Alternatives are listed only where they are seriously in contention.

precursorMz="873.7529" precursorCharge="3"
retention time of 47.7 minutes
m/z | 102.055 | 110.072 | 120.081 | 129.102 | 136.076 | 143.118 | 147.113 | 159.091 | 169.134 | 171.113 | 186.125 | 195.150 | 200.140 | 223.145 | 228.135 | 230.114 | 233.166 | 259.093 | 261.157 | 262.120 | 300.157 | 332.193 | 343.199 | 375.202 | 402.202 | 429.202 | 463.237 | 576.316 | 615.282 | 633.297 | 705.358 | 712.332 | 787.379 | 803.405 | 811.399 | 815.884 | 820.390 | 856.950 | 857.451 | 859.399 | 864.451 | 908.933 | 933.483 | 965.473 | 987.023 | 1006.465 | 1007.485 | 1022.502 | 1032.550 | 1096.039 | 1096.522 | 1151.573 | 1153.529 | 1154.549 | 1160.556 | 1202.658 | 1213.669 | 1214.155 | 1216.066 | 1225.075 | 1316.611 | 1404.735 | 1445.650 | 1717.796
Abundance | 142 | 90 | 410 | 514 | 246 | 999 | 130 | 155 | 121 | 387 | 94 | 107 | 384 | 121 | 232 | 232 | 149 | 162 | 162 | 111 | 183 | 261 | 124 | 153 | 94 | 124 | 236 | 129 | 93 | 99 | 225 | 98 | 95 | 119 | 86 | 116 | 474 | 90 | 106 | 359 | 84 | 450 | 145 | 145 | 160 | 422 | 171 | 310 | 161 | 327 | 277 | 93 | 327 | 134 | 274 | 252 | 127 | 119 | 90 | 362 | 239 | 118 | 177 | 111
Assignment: GIEEFNLVSGKEYFWDELMGGAK - secure
Molecular formula: C120H175N27O37S; Theoretical neutral mass: 2618.2363 Da; Share of listed intensity explained: 74%; Backbone bonds with an ion: 19 of 22; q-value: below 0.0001; From protein: Acetate--CoA ligase (acsA, Q6M0X0); Neutral mass: 2618.237 Da; Order taken from the database: G1-I2, G20-A22
What each peak is: 147.113 is y(1); 332.193 is y(4); 463.237 is y(5); 576.316 is y(6); 705.358 is y(7); 820.390 is y(8); 1006.465 is y(9); 1153.529 is y(10); 1316.611 is y(11); 1445.650 is y(12); 787.379 is y(13) 2+; 815.884 is y(14) 2+; 1717.796 is y(15); 859.399 is y(15) 2+; 908.933 is y(16) 2+; 965.473 is y(17) 2+; 1022.502 is y(18) 2+; 1096.039 is y(19) 2+; 1160.556 is y(20) 2+; 1225.075 is y(21) 2+; 171.113 is b(2); 300.157 is b(3); 429.202 is b(4); 803.405 is b(7); 129.102 is y(1)-H2O; 200.140 is y(2)-H2O; 1216.066 is y(21)-H2O 2+; 143.118 is a(2); 186.125 is internal-GK; 228.135 is internal-NL; 259.093 is internal-EE; 262.120 is internal-FN; 375.202 is internal-FNL; 402.202 is internal-SGKE; 102.055 is imm E; 120.081 is imm F; 136.076 is imm Y; 159.091 is imm W

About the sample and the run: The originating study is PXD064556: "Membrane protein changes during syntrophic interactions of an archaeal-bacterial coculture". Species in the dataset: Nitratidesulfovibrio vulgaris str. Hildenborough and Methanococcus maripaludis S2. Sample details: treatment: monoculture; material: whole cells; medium: CCMA medium, anaerobic, 37 °C; time: stationary phase. For digestion, trypsin was used. For these measurements the instrument was Orbitrap Exploris 480 and fragmentation was done by HCD.